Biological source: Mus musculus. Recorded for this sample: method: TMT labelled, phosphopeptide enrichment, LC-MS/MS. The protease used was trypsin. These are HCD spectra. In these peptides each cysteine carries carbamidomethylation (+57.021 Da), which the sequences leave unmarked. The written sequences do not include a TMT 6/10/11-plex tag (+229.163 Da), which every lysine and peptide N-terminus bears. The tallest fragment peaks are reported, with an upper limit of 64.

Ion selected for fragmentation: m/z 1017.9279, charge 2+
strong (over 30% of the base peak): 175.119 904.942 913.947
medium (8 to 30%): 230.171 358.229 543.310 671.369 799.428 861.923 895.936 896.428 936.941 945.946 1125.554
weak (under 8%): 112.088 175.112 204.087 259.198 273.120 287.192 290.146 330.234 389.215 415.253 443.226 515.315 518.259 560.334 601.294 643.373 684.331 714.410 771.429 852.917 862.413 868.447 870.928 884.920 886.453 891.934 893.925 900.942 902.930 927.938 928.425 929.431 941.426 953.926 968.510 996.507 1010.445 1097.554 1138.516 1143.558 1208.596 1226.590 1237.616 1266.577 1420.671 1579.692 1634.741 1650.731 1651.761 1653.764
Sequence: GAGQQQS[Phospho]QEM[Oxidation]M[Oxidation]EVDR (99%)
Modified residues: phosphorylation on S7, oxidation on M10 and oxidation on M11
Organism: Mus musculus
Neutral mass: 2033.841 Da
Residues whose order the peaks leave open: S7-M11
Peak identities:
  175.119 y1 +R
  290.146 y2 +D
  389.215 y3 +V
  518.259 y4 +E
  287.192 b1 +G
  358.229 b2 +A
  415.253 b3 +G
  543.310 b4 +Q
  671.369 b5 +Q
  799.428 b6 +Q
  273.120 y2-NH3
  601.294 y5-CH4SO
  868.447 b7-H3PO4
  996.507 b8-H3PO4
  1125.554 b9-H3PO4
  259.198 a1
  330.234 a2
  515.315 a4
  643.373 a5
  771.429 a6
  112.088 immonium R-NH3
  230.171 intact tag